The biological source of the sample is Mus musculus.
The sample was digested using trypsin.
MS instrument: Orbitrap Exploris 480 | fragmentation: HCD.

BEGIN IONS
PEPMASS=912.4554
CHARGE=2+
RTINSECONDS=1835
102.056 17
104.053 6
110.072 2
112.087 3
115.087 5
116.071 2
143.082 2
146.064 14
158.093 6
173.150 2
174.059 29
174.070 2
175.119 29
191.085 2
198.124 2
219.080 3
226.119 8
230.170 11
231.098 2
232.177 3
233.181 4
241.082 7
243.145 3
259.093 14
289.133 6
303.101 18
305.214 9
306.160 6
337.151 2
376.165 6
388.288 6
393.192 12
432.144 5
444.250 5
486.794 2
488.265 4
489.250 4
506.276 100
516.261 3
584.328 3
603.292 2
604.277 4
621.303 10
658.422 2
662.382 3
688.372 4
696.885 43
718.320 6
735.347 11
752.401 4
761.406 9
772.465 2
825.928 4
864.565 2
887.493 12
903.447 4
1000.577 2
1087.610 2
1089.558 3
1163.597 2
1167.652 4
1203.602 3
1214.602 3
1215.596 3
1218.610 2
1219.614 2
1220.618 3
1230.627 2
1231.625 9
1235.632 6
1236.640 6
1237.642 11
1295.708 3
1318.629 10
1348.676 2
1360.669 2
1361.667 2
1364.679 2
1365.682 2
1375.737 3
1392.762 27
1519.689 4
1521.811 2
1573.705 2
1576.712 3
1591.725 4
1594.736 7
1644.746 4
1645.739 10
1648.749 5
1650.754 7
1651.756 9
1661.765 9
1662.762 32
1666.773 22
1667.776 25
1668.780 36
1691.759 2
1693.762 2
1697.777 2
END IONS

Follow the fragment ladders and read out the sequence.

Taking the precursor at m/z 912.4554 with its charge of 2+, we get a neutral mass of 1822.896 Da.

y series from the C-terminal end, starting value H2O + H+ (19.018):
y1 175.119: +156.101 = R
y2 306.160: +131.041 = M
y3 393.192: +87.032 = S
y4 506.276: +113.084 = L/I
y5 621.303: +115.027 = D
y6 735.347: +114.044 = N
y7 1167.652: +432.305 = K(+304.21)
y8 1295.708: +128.056 = Q
y9 1392.762: +97.054 = P
y10 1521.811: +129.049 = E
From the last y ion to the whole peptide (MH+): 302.09 = a gap that this step does not resolve

b series | from N-terminus | start H+ (1.007):
b1 174.059: +173.052 = M with the terminal +42.01
b2 303.101: +129.042 = E
b3 432.144: +129.043 = E
b? 1089.558: +657.414 = a gap that this step does not resolve
b? 1203.602: +114.044 = N
b? 1318.629: +115.027 = D

Record: peptide [+42.0106]-MEEPQK[+304.2071]NDLSMR, matched; mass 1822.888 Da, calculated. Note that the steps do not separate L from I.

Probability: 0.99
Matched peaks: 506.28 -> y4, 696.89 -> y9 2+, 175.12 -> y1, 174.06 -> b1, 1392.76 -> y9, 303.10 -> b2, 102.06 -> imm(E), 146.06 -> a1, 259.09 -> EE internal, 887.49 -> PQK[+304.2071]ND internal, 393.19 -> y3, 735.35 -> y6, 621.30 -> y5, 1318.63 -> b8, 761.41 -> y10 2+, 305.21 -> intact tag, 226.12 -> PQ internal, 241.08 -> EE-H2O internal, 718.32 -> y6-NH3, 158.09 -> y1-NH3, 289.13 -> y2-NH3, 104.05 -> imm(M), 376.17 -> y3-NH3, 306.16 -> y2, 432.14 -> b3, 604.28 -> y5-NH3, 1167.65 -> y7, 489.25 -> y4-NH3, 752.40 -> y10-H2O 2+, 825.93 -> y11 2+, 488.27 -> y4-H2O, 903.45 -> prec-H2O 2+, 688.37 -> y9-NH3 2+, 1375.74 -> y9-NH3, 662.38 -> K[+304.2071]ND internal, 112.09 -> imm(R-NH3), 1203.60 -> b7, 584.33 -> y7 2+, 1089.56 -> b6, 219.08 -> SM internal, 1295.71 -> y8, 198.12 -> PQ-CO internal, 231.10 -> EE-CO internal, 1000.58 -> PQK[+304.2071]NDL internal, 191.09 -> SM-CO internal, 603.29 -> y5-H2O, 772.47 -> PQK[+304.2071]N internal, 1521.81 -> y10, 658.42 -> PQK[+304.2071] internal